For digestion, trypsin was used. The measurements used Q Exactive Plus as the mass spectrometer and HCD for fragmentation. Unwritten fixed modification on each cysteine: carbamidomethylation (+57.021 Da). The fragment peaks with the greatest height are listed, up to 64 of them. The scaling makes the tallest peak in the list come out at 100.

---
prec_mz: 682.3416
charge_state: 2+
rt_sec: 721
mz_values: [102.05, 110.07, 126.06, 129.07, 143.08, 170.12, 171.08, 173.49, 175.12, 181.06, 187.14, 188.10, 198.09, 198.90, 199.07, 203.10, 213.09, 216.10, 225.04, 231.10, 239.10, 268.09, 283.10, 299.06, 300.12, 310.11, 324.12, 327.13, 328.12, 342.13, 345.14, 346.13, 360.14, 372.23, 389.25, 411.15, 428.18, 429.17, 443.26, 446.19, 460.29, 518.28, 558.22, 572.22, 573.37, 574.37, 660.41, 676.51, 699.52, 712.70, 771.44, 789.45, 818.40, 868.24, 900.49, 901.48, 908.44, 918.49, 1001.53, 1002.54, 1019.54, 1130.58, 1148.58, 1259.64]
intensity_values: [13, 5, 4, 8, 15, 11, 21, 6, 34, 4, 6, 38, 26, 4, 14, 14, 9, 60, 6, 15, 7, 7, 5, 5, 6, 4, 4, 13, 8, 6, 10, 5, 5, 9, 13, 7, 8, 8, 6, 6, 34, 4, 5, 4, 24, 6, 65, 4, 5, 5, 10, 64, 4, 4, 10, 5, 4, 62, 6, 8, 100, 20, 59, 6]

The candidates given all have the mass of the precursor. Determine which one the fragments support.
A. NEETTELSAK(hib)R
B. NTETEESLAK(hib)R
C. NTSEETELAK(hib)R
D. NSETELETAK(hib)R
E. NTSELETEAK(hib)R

(B)
Matched fragment ions of the b and y series: 5 for A, 12 for B, 6 for C, 3 for D and 5 for E.

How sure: good
Annotated peaks: 175.12: y1, 389.25: y2, 460.29: y3, 573.37: y4, 660.41: y5, 789.45: y6, 918.49: y7, 1019.54: y8, 1148.58: y9, 216.10: b2, 345.14: b3, 446.19: b4, 372.23: y2-17, 443.26: y3-17, 771.44: y6-18, 900.49: y7-18, 1001.53: y8-18, 1130.58: y9-18, 198.09: b2-18, 199.07: b2-17, 327.13: b3-18, 328.12: b3-17, 428.18: b4-18, 429.17: b4-17, 188.10: a2, 203.10: int TE-28, 213.09: int TE-18, 231.10: int TE, 342.13: int ETE-18, 360.14: int ETE, 102.05: imm(E)